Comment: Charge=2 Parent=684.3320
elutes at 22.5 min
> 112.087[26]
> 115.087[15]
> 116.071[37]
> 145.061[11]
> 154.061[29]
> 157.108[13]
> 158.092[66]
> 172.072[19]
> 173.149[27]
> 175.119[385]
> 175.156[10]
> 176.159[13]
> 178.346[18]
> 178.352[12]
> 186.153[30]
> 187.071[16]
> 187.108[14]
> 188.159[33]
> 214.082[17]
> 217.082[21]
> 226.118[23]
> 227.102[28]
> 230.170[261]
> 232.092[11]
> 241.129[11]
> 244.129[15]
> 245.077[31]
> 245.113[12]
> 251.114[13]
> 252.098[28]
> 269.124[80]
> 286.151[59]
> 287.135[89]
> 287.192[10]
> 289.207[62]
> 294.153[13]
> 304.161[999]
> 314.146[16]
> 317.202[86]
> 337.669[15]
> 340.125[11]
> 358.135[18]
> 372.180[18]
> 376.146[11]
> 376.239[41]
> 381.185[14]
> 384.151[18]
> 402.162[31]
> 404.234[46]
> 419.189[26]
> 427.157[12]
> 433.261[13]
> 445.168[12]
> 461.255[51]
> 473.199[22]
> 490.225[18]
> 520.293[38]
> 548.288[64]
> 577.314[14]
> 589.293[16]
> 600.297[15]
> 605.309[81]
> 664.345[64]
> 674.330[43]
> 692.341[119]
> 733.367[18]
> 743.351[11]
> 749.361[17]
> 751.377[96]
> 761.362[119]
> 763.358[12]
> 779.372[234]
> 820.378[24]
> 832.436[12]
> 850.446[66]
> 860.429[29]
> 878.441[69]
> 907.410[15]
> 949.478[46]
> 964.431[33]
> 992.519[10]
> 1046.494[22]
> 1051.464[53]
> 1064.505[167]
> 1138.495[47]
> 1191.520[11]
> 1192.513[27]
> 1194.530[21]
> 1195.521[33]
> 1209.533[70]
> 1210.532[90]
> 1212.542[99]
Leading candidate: (tmt)-SSGSGSSVADER (high)
Precursor error: -2.4 ppm
Backbone bonds with an ion: 11 of 11
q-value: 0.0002
Species: Homo sapiens
Residues the ladder does not order: none
Marked peaks: 175.12: y1; 304.16: y2; 419.19: y3; 490.23: y4; 589.29: y5; 763.36: y7; 820.38: y8; 907.41: y9; 964.43: y10; 1051.46: y11; 317.20: b1; 404.23: b2; 461.26: b3; 548.29: b4; 605.31: b5; 692.34: b6; 779.37: b7; 878.44: b8; 949.48: b9; 1064.51: b10; 157.11: y1-H2O; 158.09: y1-NH3; 286.15: y2-H2O; 287.14: y2-NH3; 402.16: y3-NH3; 473.20: y4-NH3; 674.33: b6-H2O; 761.36: b7-H2O; 860.43: b8-H2O; 1046.49: b10-H2O; 289.21: a1; 376.24: a2; 433.26: a3; 520.29: a4; 577.31: a5; 664.35: a6; 751.38: a7; 850.45: a8; 145.06: internal SG; 187.07: internal AD; 187.11: internal SV; 214.08: internal SGS-H2O; 217.08: internal DE-CO; 232.09: internal SGS; 245.08: internal DE; 112.09: immonium R-NH3; 230.17: cleaved tag

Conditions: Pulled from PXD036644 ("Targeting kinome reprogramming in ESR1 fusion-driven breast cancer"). Species listed for the study: Homo sapiens and Mus musculus. Experimental condition: material: patient-derived xenograft tumor; clinical group: ER-positive breast cancer; fraction: 05. Digested with trypsin. Measured on LTQ Orbitrap (HCD).